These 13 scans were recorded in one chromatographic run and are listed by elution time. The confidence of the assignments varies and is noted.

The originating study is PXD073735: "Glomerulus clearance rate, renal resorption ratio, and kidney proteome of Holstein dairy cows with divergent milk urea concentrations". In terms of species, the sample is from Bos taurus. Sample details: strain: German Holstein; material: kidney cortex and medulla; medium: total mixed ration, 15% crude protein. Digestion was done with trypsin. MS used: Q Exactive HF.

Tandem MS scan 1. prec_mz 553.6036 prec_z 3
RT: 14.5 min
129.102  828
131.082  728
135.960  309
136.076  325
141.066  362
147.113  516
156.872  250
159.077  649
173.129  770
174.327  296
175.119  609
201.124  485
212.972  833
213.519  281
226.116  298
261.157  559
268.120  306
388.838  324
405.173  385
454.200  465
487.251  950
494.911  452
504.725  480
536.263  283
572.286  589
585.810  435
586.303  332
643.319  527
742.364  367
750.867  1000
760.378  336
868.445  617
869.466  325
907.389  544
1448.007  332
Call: GTGGTDSSKPNGLPENK
Reliability: 90%
Theoretical neutral mass: 1657.7907 Da
Error: -1.1 ppm
Intensity explained: 44%
Precursor neutral mass: 1657.789 Da
Residues the ladder does not order: G1-T2, G3-T5, S7-K9, P10-L13, P14-E15
What each peak is: 129.102 y1-H2O, 131.082 y2++, 141.066 b2-H2O, 147.113 y1, 159.077 b2, 261.157 y2, 487.251 y4, 585.810 y11++, 643.319 y12++, 742.364 y15-NH3++, 750.867 y15++, 868.445 y8

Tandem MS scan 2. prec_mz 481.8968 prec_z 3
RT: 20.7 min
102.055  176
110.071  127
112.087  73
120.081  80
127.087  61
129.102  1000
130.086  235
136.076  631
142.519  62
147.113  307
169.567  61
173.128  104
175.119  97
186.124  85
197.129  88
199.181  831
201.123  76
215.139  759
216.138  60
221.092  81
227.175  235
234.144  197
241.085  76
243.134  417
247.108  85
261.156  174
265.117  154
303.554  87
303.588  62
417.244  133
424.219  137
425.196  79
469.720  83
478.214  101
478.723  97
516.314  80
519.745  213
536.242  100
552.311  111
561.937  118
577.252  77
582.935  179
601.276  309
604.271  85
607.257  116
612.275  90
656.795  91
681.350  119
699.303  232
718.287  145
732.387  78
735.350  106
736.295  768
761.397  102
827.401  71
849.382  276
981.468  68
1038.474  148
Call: LEYGDNAEKYNK
Reliability: 99%
Theoretical neutral mass: 1442.6678 Da
Error: +0.6 ppm
Intensity explained: 45%
Precursor neutral mass: 1442.669 Da
Residues the ladder does not order: L1-E2, D5-A7
What each peak is: 102.055 immonium E, 129.102 y1-H2O, 130.086 y1-NH3, 136.076 immonium Y, 147.113 y1, 215.139 a2, 243.134 b2, 261.156 y2, 424.219 y3, 519.745 y9++, 552.311 y4, 601.276 y10++, 656.795 y11-H2O++, 681.350 y5, 981.468 y8, 1038.474 y9

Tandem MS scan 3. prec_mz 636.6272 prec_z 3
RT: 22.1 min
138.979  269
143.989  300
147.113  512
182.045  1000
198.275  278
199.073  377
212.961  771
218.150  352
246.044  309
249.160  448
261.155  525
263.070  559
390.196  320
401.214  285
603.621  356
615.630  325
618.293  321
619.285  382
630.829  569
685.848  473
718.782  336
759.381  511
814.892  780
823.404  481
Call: DM[Oxidation]QEQGQSEKEVLENK
Reliability: 90%
Theoretical neutral mass: 1906.8578 Da
Error: +1.0 ppm
Intensity explained: 47%
Precursor neutral mass: 1906.860 Da
Residues the ladder does not order: D1-M2, E4-Q5, G6-L13
What each peak is: 147.113 y1, 199.073 b2-CH4SO, 261.155 y2, 263.070 b2, 390.196 y3, 630.829 y11++, 685.848 y12-H2O++, 759.381 y13++, 814.892 y14-NH3++, 823.404 y14++

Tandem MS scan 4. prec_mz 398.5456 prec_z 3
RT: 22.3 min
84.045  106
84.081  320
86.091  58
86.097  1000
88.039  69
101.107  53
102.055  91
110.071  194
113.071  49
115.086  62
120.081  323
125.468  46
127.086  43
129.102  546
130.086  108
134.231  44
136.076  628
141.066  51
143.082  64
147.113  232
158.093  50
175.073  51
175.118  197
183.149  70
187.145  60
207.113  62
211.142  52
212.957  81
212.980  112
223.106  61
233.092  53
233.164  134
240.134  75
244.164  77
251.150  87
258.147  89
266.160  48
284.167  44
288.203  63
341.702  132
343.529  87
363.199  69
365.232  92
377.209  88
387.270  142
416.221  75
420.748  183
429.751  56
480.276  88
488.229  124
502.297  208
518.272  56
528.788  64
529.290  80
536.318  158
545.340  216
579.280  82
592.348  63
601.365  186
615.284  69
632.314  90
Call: M[Oxidation]STEKVDVLR
Reliability: 99%
Theoretical neutral mass: 1192.6122 Da
Error: +2.3 ppm
Intensity explained: 38%
Precursor neutral mass: 1192.615 Da
Residues the ladder does not order: M1-S2
What each peak is: 84.045 immonium E-H2O, 84.081 immonium K-NH3, 86.097 immonium L/I, 88.039 immonium D, 101.107 immonium K, 102.055 immonium E, 158.093 y1-NH3, 175.118 y1, 288.203 y2, 365.232 y6++, 377.209 prec-CH4SO+++, 387.270 y3, 420.748 y7-H2O++, 429.751 y7++, 480.276 y8++, 502.297 y4, 601.365 y5

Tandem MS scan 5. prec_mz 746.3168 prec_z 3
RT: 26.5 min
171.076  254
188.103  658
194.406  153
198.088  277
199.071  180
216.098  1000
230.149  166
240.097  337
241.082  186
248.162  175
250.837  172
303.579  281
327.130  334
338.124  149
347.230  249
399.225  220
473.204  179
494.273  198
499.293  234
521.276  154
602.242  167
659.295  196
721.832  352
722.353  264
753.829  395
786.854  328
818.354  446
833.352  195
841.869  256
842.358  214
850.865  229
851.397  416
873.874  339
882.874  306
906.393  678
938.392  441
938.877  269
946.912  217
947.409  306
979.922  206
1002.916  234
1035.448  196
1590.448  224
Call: NTEQEEGNEM[Oxidation]AHEVEM[Oxidation]TVK
Reliability: 90%
Theoretical neutral mass: 2235.9260 Da
Error: +1.2 ppm
Intensity explained: 52%
Precursor neutral mass: 2235.929 Da
Residues the ladder does not order: N1-T2, G7-E15, T17-K19
What each peak is: 188.103 a2, 198.088 b2-H2O, 199.071 b2-NH3, 216.098 b2, 327.130 b3-H2O, 347.230 y3, 473.204 b4, 494.273 y4, 602.242 b5, 659.295 y11-H2O++, 721.832 y13-CH4SO++, 753.829 y13++, 818.354 y14++, 873.874 y15-H2O++, 882.874 y15++, 938.392 y16-NH3++, 946.912 y16++, 947.409 y16++ isotope, 1002.916 y17-NH3++

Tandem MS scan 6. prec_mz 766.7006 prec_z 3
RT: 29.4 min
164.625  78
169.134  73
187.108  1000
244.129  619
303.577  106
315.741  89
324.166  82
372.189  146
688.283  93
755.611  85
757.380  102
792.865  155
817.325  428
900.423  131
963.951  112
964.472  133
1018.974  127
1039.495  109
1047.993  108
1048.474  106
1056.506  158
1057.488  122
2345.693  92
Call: EREGSEEPSGEKVTSPVQGAGPA
Reliability: 60%
Other contenders: something unlisted [40%]
Precursor neutral mass: 2297.080 Da
What each peak is: 187.108 y2, 244.129 y3, 372.189 y5, 688.283 b6, 792.865 b15-H2O++, 817.325 b7, 963.951 b18++, 1018.974 b20-H2O++, 1047.993 b21-NH3++, 1056.506 b21++

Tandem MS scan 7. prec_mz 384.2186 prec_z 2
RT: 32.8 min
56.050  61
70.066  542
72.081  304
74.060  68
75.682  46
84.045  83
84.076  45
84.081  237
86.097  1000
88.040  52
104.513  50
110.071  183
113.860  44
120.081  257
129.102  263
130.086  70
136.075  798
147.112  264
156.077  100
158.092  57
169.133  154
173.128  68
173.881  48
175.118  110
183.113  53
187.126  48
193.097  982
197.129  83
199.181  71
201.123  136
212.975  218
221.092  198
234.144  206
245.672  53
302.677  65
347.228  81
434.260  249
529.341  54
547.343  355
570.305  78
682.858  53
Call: GYLSLSK
Reliability: 99%
Theoretical neutral mass: 766.4225 Da
Error: +0.2 ppm
Intensity explained: 63%
Precursor neutral mass: 766.423 Da
Residues the ladder does not order: G1-Y2
What each peak is: 84.081 immonium K-NH3, 86.097 immonium L/I, 129.102 y1-H2O, 130.086 y1-NH3, 136.075 immonium Y, 147.112 y1, 173.128 int. LS-CO, 183.113 int. LS-H2O, 193.097 a2, 201.123 int. LS, 221.092 b2, 234.144 y2, 347.228 y3, 434.260 y4, 547.343 y5

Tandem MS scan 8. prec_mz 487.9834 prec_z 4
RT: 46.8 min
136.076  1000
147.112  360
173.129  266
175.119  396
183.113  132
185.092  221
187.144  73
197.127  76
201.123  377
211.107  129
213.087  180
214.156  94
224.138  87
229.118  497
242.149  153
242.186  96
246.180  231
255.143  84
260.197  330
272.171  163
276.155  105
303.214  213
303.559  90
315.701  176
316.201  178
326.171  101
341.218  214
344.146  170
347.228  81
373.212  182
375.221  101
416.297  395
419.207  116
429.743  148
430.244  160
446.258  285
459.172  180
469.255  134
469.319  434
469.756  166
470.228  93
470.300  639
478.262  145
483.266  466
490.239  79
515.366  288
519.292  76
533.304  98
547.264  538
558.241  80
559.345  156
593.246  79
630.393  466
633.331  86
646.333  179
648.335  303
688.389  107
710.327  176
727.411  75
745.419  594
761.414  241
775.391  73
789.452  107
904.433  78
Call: YKTPDFESTGLYGAM[Oxidation]PR
Reliability: 90%
Theoretical neutral mass: 1947.9037 Da
Error: +0.4 ppm
Intensity explained: 23%
Precursor neutral mass: 1947.904 Da
Residues the ladder does not order: Y1-L11
What each peak is: 136.076 immonium Y, 175.119 y1, 255.143 y2-NH3, 272.171 y2, 419.207 y3, 483.266 y5-CH4SO, 490.239 y4, 547.264 y5, 646.333 y6-CH4SO, 710.327 y6

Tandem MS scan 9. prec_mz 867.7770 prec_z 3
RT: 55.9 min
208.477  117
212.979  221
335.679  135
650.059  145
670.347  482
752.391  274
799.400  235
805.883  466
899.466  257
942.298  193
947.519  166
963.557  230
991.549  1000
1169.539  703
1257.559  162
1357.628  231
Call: TPPRDLPTIPGVTSPTGDEPPTEAR
Reliability: 60%
Other contenders: something unlisted [40%]
Precursor neutral mass: 2600.309 Da
What each peak is: 335.679 y6++, 670.347 y6, 799.400 y7, 805.883 y16++, 963.557 a9, 991.549 b9, 1169.539 y11, 1357.628 y13

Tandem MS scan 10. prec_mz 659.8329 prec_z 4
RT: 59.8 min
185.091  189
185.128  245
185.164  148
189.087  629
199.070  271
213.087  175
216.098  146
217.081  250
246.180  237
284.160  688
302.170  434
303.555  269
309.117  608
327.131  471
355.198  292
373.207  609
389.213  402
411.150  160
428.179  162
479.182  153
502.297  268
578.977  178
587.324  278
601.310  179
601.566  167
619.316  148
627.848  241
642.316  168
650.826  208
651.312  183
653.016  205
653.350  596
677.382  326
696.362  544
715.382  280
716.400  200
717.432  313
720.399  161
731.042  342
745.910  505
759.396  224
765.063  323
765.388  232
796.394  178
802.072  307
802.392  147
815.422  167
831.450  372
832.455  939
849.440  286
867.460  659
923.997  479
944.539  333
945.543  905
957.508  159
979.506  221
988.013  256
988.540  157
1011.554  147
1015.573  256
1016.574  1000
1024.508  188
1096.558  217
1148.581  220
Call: ESQTSEQINEHVSRPFVQFFVK
Reliability: 90%
Theoretical neutral mass: 2635.3031 Da
Error: -0.2 ppm
Intensity explained: 26%
Precursor neutral mass: 2635.302 Da
Residues the ladder does not order: E1-S2, Q3-T4, S5-E6, N9-E10, S13-R14, P15-F20, V21-K22
What each peak is: 189.087 a2, 199.070 b2-H2O, 217.081 b2, 246.180 y2, 327.131 b3-H2O, 428.179 b4-H2O, 619.316 int. PFVQF, 627.848 y10++, 677.382 y11++, 731.042 y18+++, 745.910 y12++, 867.460 y14++, 923.997 y15++, 979.506 y16-NH3++, 988.013 y16++, 1011.554 y8
Apparently also in the isolation window: TSIAIDTIINQK, 2+, precursor 658.87. Ions: 302.170 b3, 373.207 b4, 389.213 y3, 502.297 y4, 831.450 y7, 944.539 y8, 1015.573 y9

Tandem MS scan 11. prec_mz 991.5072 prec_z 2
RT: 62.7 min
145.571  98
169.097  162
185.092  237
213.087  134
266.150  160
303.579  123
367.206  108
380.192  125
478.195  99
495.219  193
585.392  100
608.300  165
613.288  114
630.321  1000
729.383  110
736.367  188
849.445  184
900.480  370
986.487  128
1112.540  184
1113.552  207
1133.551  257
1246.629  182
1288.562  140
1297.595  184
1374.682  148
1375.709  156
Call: DPPANIQLFQEVPNGQSK
Reliability: 90%
Theoretical neutral mass: 1980.9905 Da
Error: +4.7 ppm
Intensity explained: 68%
Precursor neutral mass: 1981.000 Da
Residues the ladder does not order: D1-P2, P3-N5, Q10-E11, P13-K18
What each peak is: 169.097 int. PA, 185.092 a2, 213.087 b2, 266.150 int. PPA, 380.192 int. PPAN, 478.195 b5-NH3, 495.219 b5, 608.300 b6, 613.288 y6-NH3, 630.321 y6, 729.383 y7, 736.367 b7, 849.445 b8, 986.487 y9, 1133.551 y10, 1246.629 y11, 1374.682 y12

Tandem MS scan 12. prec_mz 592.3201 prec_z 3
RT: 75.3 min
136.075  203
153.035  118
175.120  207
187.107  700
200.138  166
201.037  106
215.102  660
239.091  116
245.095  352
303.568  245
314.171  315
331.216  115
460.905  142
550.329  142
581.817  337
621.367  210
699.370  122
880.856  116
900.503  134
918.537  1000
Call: DVVLADPM[Oxidation]PSLAVYLR
Reliability: 90%
Theoretical neutral mass: 1773.9335 Da
Error: +2.8 ppm
Intensity explained: 75%
Precursor neutral mass: 1773.938 Da
Residues the ladder does not order: D1-V2, L4-D6, P7-M8, P9-L11, V13-L15
What each peak is: 136.075 immonium Y, 175.120 y1, 187.107 a2, 215.102 b2, 245.095 int. PM[Oxidation], 314.171 b3, 550.329 y4, 581.817 y10++, 621.367 y5, 918.537 y8

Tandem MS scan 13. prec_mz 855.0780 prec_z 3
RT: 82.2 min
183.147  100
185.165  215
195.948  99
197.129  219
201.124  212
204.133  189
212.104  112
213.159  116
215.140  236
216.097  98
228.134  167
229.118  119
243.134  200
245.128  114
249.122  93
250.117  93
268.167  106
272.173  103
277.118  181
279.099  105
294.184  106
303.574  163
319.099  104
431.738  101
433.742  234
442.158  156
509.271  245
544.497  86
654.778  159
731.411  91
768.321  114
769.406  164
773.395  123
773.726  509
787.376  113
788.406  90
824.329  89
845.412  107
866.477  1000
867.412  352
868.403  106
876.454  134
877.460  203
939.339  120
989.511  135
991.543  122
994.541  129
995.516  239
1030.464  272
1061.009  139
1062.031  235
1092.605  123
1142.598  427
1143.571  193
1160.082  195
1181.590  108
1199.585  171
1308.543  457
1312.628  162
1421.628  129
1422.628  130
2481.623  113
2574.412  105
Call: DNTATHQVYYDIFEPFLSQFK
Reliability: 90%
Theoretical neutral mass: 2562.2067 Da
Error: +2.1 ppm
Intensity explained: 36%
Precursor neutral mass: 2562.212 Da
Residues the ladder does not order: D1-Q7, Y10-D11, P15-L17, S18-Q19, F20-K21
What each peak is: 294.184 y2, 433.742 y7++, 442.158 int. YYD, 509.271 y4, 654.778 b11++, 768.321 b7, 866.477 y7, 867.412 b8, 995.516 y8, 1030.464 b9, 1142.598 y9, 1308.543 b11, 1421.628 b12, 1422.628 b12 isotope